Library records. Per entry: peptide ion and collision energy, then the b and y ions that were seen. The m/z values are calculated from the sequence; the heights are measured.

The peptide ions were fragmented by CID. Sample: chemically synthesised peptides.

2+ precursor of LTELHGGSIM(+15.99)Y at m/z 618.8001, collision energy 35
182.081 3 y1
215.139 4 b2
326.177 3 b6^2
329.117 38 y2
344.182 2 b3
390.671 1 y7^2
398.203 2 b8^2
442.201 7 y3
454.745 4 b9^2
457.266 3 b4
511.734 4 y9^2
528.263 100 b10^2
529.233 5 y4
562.258 4 y10^2
586.254 1 y5
594.325 13 b5
643.276 8 y6
651.346 2 b6
708.367 7 b7
780.334 10 y7
795.400 12 b8
893.419 7 y8
908.484 49 b9
1022.461 15 y9
1055.519 20 b10
1123.509 3 y10

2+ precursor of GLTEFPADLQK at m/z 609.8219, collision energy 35
171.113 1 b2
272.160 5 b3
275.171 2 y2
336.190 1 y6^2
388.255 4 y3
401.203 8 b4
409.724 2 y7^2
474.245 1 y8^2
503.282 5 y4
524.769 40 y9^2
548.271 39 b5
574.320 3 y5
581.311 1 y10^2
645.324 2 b6
671.372 100 y6
716.361 3 b7
818.441 55 y7
831.388 4 b8
944.472 4 b9
947.483 13 y8
1048.531 7 y9
1072.531 7 b10
1161.615 1 y10

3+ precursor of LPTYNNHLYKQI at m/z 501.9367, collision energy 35
211.144 25 b2
260.160 7 y2
276.163 1 y4^2
312.192 2 b3
332.705 2 y5^2
388.255 7 y3
401.235 6 y6^2
420.704 23 b7^2
458.256 42 y7^2
475.255 3 b4
477.246 12 b8^2
515.277 13 y8^2
551.319 23 y4
558.777 5 b9^2
589.298 2 b5
596.809 33 y9^2
622.825 13 b10^2
647.333 99 y10^2
664.403 14 y5
686.854 36 b11^2
695.859 100 y11^2
703.341 2 b6
801.462 1 y6
840.400 6 b7
915.505 1 y7
953.484 1 b8
1029.548 1 y8
1116.547 2 b9
1192.611 1 y9

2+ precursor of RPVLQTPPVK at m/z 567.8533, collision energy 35
246.181 1 y2
254.161 3 b2
297.690 1 b5^2
335.200 2 y6^2
343.234 12 y3
348.214 5 b6^2
353.230 4 b3
391.742 1 y7^2
396.740 10 b7^2
440.287 86 y4
441.276 14 y8^2
445.266 19 b8^2
466.314 8 b4
489.803 3 y9^2
494.801 6 b9^2
541.334 12 y5
594.372 22 b5
669.393 2 y6
695.420 100 b6
782.477 5 y7
792.473 3 b7
881.545 2 y8
889.525 1 b8
978.598 24 y9
988.594 60 b9

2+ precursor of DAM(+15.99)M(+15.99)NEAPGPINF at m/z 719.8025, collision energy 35
280.129 4 y2
334.107 1 b3
393.213 1 y3
481.142 3 b4
490.266 5 y4
547.287 8 y5
595.185 2 b5
644.340 100 y6
715.377 1 y7
724.228 4 b6
795.265 67 b7
844.420 2 y8
892.318 1 b8
949.339 2 b9
958.463 2 y9
1046.392 1 b10
1105.498 1 y10
1159.476 8 b11
1252.534 1 y11
1273.519 1 b12

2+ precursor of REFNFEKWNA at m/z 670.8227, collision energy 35
204.098 3 y2
286.151 6 b2
390.177 18 y3
412.190 5 b6^2
433.219 6 b3
454.717 2 y7^2
476.238 2 b7^2
518.272 20 y4
528.251 1 y8^2
547.262 26 b4
569.277 96 b8^2
626.299 44 b9^2
647.315 11 y5
694.331 32 b5
794.383 2 y6
823.373 90 b6
908.426 2 y7
951.468 100 b7
1055.495 4 y8
1137.548 11 b8
1184.537 1 y9

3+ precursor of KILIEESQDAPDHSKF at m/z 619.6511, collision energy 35
178.139 1 b3^2
191.110 1 y3^2
234.681 1 b4^2
242.186 4 b2
259.640 3 y4^2
294.181 3 y2
299.202 1 b5^2
355.270 7 b3
363.723 1 b6^2
365.680 16 y6^2
381.213 7 y3
407.239 2 b7^2
458.712 3 y8^2
468.354 20 b4
471.269 1 b8^2
518.272 9 y4
522.741 1 y9^2
528.782 7 b9^2
597.397 9 b5
630.778 4 y11^2
633.299 5 y5
670.341 1 b12^2
695.299 21 y12^2
726.440 18 b6
730.352 65 y6
738.870 13 b13^2
751.842 21 y13^2
782.386 14 b14^2
801.389 19 y7
808.384 52 y14^2
813.472 8 b7
846.434 44 b15^2
864.926 100 y15^2
916.416 18 y8
941.530 4 b8
1044.474 2 y9
1056.557 28 b9
1127.594 10 b10
1131.506 3 y10
1224.647 1 b11
1260.549 1 y11
1339.674 2 b12
1389.592 1 y12
1476.733 1 b13
1502.676 1 y13
1563.765 1 b14
1615.760 1 y14